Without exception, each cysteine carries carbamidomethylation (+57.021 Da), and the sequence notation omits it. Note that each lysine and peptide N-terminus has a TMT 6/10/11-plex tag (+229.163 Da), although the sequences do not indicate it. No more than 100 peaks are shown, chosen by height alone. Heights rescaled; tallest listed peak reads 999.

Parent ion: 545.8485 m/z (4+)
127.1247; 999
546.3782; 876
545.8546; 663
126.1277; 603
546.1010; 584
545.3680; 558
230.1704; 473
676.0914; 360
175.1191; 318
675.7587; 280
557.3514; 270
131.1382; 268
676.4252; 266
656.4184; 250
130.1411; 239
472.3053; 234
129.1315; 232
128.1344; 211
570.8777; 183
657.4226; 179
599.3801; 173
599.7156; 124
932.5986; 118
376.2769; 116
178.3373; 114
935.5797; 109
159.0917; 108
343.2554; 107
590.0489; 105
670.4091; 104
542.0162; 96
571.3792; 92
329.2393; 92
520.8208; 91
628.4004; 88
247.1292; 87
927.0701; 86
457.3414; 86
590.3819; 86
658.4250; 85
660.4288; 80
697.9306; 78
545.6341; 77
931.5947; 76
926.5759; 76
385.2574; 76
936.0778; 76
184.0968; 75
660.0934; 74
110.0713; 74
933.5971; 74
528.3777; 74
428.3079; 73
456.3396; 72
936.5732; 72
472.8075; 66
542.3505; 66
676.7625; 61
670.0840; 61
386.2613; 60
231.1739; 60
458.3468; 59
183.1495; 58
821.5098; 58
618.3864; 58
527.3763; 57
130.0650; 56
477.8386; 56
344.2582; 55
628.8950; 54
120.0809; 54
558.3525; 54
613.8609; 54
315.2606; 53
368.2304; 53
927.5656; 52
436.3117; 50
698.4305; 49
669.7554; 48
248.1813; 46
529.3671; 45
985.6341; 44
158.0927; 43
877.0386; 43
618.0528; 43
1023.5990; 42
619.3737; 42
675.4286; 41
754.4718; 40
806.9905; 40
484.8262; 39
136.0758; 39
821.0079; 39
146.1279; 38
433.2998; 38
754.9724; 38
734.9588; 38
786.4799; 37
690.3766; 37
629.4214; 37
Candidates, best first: {"VVEVIRDWLVKPIR": "99%"}
Formula: C97[13C]8H176N24[15N]2O23
Theoretical neutral mass: 2179.3611 Da
Matched intensity: 47%
Bonds covered: 9 of 13
Protein match: Titin (TTN, Q8WZ42)
Location: 12227-12240
Protein's organism: Homo sapiens
Order not fixed by the main ion series: I5-D7, V10-K11, P12-I13
Ion assignments:
126.1277	reporter
127.1247	reporter
128.1344	reporter
129.1315	reporter
130.1411	reporter
131.1382	reporter
158.0927	y1-NH3
159.0917	immonium W
175.1191	y1
230.1704	cleaved tag
231.1739	cleaved tag 13C
329.2393	b1
368.2304	y3-NH3
385.2574	y3
428.3079	b2
477.8386	y6^2
520.8208	b7^2
542.0162	y11^3
542.3505	y11^3 13C
557.3514	b3
558.3525	b3 13C
570.8777	y7^2
571.3792	y7^2 13C
599.3801	b11^3
599.7156	b11^3 13C
613.8609	b8^2
618.0528	y13^3
618.3864	y13^3 13C
656.4184	b4
657.4226	b4 13C
658.4250	b4 13C2
670.4091	b9^2
697.9306	y9-NH3^2
698.4305	y9-NH3^2 13C
754.4718	y10-NH3^2
754.9724	y10-NH3^2 13C
877.0386	y12^2
926.5759	y13^2
927.0701	y13^2 13C
927.5656	y13^2 13C2
1023.5990	b7-NH3

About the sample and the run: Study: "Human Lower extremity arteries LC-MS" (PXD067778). This sample is of Homo sapiens origin. The protease used was trypsin. Peptides were fragmented with HCD and the spectra were recorded on TripleTOF 5600.